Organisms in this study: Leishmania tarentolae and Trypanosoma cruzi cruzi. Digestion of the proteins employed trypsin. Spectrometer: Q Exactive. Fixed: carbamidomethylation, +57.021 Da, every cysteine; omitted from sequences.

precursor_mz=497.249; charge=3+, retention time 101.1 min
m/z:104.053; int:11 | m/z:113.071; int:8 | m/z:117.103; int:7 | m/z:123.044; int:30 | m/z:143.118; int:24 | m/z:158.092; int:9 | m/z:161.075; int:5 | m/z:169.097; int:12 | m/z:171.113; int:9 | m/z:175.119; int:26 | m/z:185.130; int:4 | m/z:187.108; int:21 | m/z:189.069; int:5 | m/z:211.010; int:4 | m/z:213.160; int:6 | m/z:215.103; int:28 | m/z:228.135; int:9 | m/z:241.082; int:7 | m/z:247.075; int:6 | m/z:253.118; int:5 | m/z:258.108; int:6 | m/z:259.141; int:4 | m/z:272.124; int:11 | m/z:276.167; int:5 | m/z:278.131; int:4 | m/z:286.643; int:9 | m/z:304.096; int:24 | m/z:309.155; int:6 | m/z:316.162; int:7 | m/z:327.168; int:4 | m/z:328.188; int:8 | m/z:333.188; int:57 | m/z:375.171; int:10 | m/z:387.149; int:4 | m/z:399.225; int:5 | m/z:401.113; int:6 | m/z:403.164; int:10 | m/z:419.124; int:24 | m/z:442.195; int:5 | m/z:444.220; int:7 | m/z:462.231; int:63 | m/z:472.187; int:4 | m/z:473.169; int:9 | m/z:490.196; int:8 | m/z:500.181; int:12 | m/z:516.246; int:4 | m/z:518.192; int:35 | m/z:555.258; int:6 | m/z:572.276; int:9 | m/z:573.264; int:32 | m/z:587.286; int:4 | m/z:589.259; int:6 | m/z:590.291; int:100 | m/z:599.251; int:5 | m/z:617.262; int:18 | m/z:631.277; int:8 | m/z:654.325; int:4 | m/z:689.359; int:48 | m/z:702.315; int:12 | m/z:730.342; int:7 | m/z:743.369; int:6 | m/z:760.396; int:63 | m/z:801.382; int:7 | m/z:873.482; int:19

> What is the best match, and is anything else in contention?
{"VDGMDVLAVQEGTR": "99%"}

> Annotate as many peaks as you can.
M immonium	104.053
internal-AV-CO	143.118
y1-NH3	158.092
internal-GM-CO	161.075
internal-AV	171.113
y1	175.119
internal-LA	185.130
a2	187.108
internal-GM	189.069
internal-VL	213.160
b2	215.103
internal-VQ	228.135
internal-MD	247.075
internal-QE	258.108
y2-NH3	259.141
b3	272.124
y2	276.167
y5-H2O 2+	286.643
internal-DGM	304.096
y3-NH3	316.162
internal-DVL	328.188
y3	333.188
a4	375.171
internal-DVLA	399.225
b4	403.164
internal-DGMD	419.124
y4-H2O	444.220
y4	462.231
a5	490.196
b5-H2O	500.181
b5	518.192
y5-H2O	572.276
y5-NH3	573.264
y5	590.291
b6-H2O	599.251
b6	617.262
y6	689.359
b7	730.342
y7-NH3	743.369
y7	760.396
b8	801.382
y8	873.482